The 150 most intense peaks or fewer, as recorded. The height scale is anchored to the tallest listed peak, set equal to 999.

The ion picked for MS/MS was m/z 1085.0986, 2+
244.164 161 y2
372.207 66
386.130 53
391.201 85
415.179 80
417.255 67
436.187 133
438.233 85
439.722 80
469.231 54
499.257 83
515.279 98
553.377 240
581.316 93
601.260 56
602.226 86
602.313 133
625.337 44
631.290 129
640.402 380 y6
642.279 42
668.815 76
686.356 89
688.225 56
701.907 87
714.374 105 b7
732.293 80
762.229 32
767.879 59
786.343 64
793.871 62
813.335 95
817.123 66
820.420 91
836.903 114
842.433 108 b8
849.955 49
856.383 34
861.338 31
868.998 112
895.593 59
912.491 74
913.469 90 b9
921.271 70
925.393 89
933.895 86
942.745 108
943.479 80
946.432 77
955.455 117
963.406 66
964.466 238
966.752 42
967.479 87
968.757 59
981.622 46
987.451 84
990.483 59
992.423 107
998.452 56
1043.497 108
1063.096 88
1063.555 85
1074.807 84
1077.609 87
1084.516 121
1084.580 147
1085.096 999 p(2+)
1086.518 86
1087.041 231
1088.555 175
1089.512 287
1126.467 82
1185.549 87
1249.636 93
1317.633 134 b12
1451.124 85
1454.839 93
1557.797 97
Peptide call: SGSLQQIQAEFQVISPLVPK
Conf.: 90%
PTMs: none | Calculated mass: 2168.1841 Da | Precursor mass error: -0.7 ppm | Matched intensity: 23% | Bonds covered: 6 of 19 | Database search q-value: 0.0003 | Order not shown by the fragments: S1-I7, E10-Q12, V13-I14, S15-V18, P19-K20

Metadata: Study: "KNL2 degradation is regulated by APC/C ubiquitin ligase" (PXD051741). Species of origin: Arabidopsis thaliana. Conditions of this sample: extract: IgG bead affinity purification, in-gel tryptic digest. The peptides result from digestion with trypsin. The instrument in this experiment was maXis.